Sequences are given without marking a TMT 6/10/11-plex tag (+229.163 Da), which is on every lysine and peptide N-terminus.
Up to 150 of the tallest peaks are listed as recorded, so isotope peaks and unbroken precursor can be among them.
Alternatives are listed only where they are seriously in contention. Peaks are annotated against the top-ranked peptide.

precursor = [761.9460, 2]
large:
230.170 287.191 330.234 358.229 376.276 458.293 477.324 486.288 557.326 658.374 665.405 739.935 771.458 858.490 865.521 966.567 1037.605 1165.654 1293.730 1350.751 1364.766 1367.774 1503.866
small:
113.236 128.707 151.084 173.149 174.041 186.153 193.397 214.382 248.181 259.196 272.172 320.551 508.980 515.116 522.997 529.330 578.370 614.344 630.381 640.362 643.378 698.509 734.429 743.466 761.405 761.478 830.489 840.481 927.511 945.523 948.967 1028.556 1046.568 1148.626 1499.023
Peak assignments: 230.170 intact tag, 259.196 a_1, 287.191 b_1, 330.234 a_2, 358.229 b_2, 376.276 y_1, 458.293 a_3, 477.324 y_2, 486.288 b_3, 529.330 a_4, 557.326 b_4, 578.370 y_3, 630.381 a_5, 640.362 b_5-H2O, 658.374 b_5, 665.405 y_4, 734.429 y_5-H2O, 743.466 a_6, 771.458 b_6, 830.489 a_7, 840.481 b_7-H2O, 858.490 b_7, 865.521 y_6, 927.511 b_8-H2O, 945.523 b_8, 966.567 y_7, 1028.556 b_9-H2O, 1037.605 y_8, 1046.568 b_9, 1165.654 y_9
Proposed sequence: GAQATLSSTTK
Match probability: 99%
Modified residues: only the fixed ones
Molecular formula: C59[13C]8H117N15[15N]2O22
Backbone bonds with an ion: 10 of 10
Organism: Canis lupus
Neutral mass: 1521.877 Da

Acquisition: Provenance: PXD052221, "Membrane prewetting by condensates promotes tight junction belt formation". Sample origin: Canis lupus familiaris. The sample: strain: MDCK-II. Protease for the digest: trypsin. Spectra were acquired on Orbitrap Fusion Lumos.